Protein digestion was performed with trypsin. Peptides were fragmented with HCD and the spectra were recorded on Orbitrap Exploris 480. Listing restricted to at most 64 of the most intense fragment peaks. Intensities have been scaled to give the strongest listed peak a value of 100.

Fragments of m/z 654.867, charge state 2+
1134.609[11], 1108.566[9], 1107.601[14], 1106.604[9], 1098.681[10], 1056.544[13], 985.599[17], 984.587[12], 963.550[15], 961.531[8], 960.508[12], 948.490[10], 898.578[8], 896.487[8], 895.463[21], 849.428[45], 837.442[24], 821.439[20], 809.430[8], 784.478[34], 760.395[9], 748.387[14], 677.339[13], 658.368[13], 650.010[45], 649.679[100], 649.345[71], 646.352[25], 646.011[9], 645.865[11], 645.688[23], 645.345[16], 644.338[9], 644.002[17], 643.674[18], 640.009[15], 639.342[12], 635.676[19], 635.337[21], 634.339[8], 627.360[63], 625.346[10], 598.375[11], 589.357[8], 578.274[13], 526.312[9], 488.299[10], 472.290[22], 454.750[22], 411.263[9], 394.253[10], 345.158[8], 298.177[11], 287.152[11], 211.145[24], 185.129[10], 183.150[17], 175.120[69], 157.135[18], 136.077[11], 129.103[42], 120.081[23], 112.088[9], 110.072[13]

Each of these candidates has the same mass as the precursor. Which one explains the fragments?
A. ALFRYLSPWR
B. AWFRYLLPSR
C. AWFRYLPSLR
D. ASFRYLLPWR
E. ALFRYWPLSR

Option E.

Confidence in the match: 99%
Assignments: 175.12 y1 | 472.29 y4 | 658.37 y5 | 821.44 y6 | 185.13 b2 | 488.30 b4 | 837.44 b6 | 1134.61 b9 | 960.51 y7-NH3 | 1106.60 y8-H2O | 634.34 b5-NH3 | 157.14 a2 | 645.87 prec-H2O++ | 646.35 prec-NH3++ | 298.18 internal-PLS | 112.09 Imm-R-NH3 | 120.08 Imm-F | 136.08 Imm-Y